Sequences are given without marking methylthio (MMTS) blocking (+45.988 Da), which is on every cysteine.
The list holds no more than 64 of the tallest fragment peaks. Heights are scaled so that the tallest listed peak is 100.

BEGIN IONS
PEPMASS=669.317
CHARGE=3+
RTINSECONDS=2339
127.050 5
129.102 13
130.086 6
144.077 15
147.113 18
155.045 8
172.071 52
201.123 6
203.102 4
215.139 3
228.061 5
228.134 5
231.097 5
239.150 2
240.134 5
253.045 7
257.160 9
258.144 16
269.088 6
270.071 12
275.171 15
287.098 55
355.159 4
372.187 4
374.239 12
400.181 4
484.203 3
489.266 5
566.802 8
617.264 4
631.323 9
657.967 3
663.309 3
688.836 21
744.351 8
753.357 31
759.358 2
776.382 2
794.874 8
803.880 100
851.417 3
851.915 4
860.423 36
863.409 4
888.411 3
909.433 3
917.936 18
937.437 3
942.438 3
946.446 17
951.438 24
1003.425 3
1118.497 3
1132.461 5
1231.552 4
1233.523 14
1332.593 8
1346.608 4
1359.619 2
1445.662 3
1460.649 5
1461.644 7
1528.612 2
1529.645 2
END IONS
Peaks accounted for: 147.113 = y1, 275.171 = y2, 374.239 = y3, 489.266 = y4, 776.382 = y7, 863.409 = y8, 566.802 = y10 2+, 631.323 = y11 2+, 688.836 = y12 2+, 753.357 = y13 2+, 803.880 = y14 2+, 860.423 = y15 2+, 917.936 = y16 2+, 946.446 = y17 2+, 172.071 = b2, 287.098 = b3, 400.181 = b4, 129.102 = y1-H2O, 130.086 = y1-NH3, 257.160 = y2-H2O, 258.144 = y2-NH3, 759.358 = y7-NH3, 744.351 = y13-H2O 2+, 794.874 = y14-H2O 2+, 851.417 = y15-H2O 2+, 851.915 = y15-NH3 2+, 937.437 = y17-H2O 2+, 155.045 = b2-NH3, 269.088 = b3-H2O, 270.071 = b3-NH3, 484.203 = b5-NH3, 144.077 = a2, 372.187 = a4, 663.309 = parent-H2O 3+, 203.102 = internal TE-CO, 215.139 = internal IT, 228.134 = internal VQ, 231.097 = internal TE
Peptide: NGDITEDELRSGTEDVQK 99%
Calculated monoisotopic mass: 2004.9236 Da; Intensity explained: 80%; Backbone bonds with an ion: 14 of 17; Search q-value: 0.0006; Measured neutral mass: 2004.929 Da; Residues whose order the peaks leave open: L9-R10, G12-E14

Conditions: Cleavage enzyme: trypsin. Fragmentation was done with HCD.